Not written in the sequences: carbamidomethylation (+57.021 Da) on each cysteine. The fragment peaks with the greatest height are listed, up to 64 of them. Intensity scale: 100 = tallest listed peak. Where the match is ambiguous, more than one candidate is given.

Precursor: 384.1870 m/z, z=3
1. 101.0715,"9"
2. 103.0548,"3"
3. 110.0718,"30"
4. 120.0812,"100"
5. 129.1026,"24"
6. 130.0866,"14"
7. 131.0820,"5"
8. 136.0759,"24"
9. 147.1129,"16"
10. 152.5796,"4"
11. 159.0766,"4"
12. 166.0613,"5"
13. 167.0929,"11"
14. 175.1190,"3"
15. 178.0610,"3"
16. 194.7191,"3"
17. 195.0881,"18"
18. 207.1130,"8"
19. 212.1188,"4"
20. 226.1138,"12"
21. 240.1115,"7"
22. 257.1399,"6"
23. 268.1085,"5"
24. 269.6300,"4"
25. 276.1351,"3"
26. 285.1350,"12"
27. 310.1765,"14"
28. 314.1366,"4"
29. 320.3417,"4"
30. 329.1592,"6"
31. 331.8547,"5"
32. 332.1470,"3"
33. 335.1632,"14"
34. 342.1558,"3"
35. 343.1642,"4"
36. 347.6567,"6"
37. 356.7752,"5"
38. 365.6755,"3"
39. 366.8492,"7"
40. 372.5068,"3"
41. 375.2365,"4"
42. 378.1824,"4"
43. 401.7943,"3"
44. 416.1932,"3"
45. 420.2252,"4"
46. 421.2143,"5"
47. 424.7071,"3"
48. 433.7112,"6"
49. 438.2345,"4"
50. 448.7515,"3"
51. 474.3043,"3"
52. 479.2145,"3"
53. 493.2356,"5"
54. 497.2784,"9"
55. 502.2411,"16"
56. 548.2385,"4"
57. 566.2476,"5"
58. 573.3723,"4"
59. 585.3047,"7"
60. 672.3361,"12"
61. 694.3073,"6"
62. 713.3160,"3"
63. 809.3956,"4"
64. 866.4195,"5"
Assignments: 147.1129 [y(1) +K] | 310.1765 [y(2) +Y] | 438.2345 [y(3) +Q] | 585.3047 [y(4) +F] | 672.3361 [y(5) +S] | 809.3956 [y(6) +H] | 866.4195 [y(7) +G] | 433.7112 [y(7)++] | 502.2411 [y(8)++ +H] | 335.1632 [y(8)+++] | 285.1350 [b(2) +FH] | 342.1558 [b(3) +G] | 479.2145 [b(4) +H] | 240.1115 [b(4)++] | 566.2476 [b(5) +S] | 713.3160 [b(6) +F] | 129.1026 [y(1)-H2O] | 130.0866 [y(1)-NH3] | 420.2252 [y(3)-H2O] | 424.7071 [y(7)-H2O++] | 493.2356 [y(8)-H2O++] | 548.2385 [b(5)-H2O] | 257.1399 [a(2)] | 378.1824 [p-H2O+++] | 167.0929 [int. HG-CO] | 195.0881 [int. HG] | 276.1351 [int. FQ] | 332.1470 [int. HGH] | 101.0715 [Imm-Q] | 110.0718 [Imm-H] | 120.0812 [Imm-F] | 136.0759 [Imm-Y]
Sequences that fit:
1. FHGHSFQYK (very high)
Mods: none | Chemical formula: C55H71N15O13 | Theoretical neutral mass: 1149.5356 Da | Mass error: +3.1 ppm | Source protein: Ceruloplasmin (CP, P00450) | Position in protein: 998-1006 | Species: Homo sapiens | Precursor neutral mass: 1149.539 Da | Order taken from the database: none

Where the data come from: Origin (species): Homo sapiens. Sample details: material: blood plasma. The spectra were recorded with HCD fragmentation.